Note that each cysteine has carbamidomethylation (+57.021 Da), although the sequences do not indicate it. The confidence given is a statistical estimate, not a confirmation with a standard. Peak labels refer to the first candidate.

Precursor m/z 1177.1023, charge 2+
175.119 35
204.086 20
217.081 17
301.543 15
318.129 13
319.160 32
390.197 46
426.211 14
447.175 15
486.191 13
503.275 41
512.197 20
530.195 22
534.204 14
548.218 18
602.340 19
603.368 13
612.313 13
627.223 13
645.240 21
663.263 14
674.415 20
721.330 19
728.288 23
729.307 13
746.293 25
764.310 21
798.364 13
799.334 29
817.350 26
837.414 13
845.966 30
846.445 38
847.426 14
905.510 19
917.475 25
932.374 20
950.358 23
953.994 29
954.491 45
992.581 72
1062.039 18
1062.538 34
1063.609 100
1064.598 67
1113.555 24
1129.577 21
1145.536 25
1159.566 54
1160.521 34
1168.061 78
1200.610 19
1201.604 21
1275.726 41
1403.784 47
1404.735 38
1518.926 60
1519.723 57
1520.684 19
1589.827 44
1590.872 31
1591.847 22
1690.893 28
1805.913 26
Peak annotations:
318.129	internal-TTD
319.160	y3
390.197	y4
447.175	b4
503.275	y5
548.218	b5
602.340	y6
645.240	b6-H2O
746.293	b7-H2O
845.966	y16++
950.358	b9
953.994	y18++
954.491	y18++ isotope
992.581	y9
1062.039	y20++
1062.538	y20++ isotope
1063.609	y10
1168.061	prec-H2O++
Candidate peptides:
  ETTDTDTADQVIASFK[Dimethyl]VLAGDK, 85%
Modified residues: dimethylation on K16 | Elemental formula: C101H165N25O39 | Theoretical neutral mass: 2352.1697 Da | Error: +8.7 ppm | Matched intensity: 36% | Bonds covered: 11 of 21 | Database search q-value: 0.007 | Protein: Alpha-actinin-4 (ACTN4, O43707) | Protein positions: 838-859 | Taxon: Homo sapiens | Precursor neutral mass: 2352.190 Da | Stretches of unproven order: E1-T2, T3-D4, T7-D9, Q10-I12, S14-K16, G20-K22

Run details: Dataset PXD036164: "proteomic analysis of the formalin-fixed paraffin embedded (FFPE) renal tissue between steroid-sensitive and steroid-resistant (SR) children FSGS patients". The sample is from Homo sapiens. Conditions of this sample: material: kidney biopsy, formalin-fixed paraffin-embedded; clinical group: focal segmental glomerulosclerosis (children). Digested with trypsin. MS/MS on Q Exactive HF, fragmentation by HCD.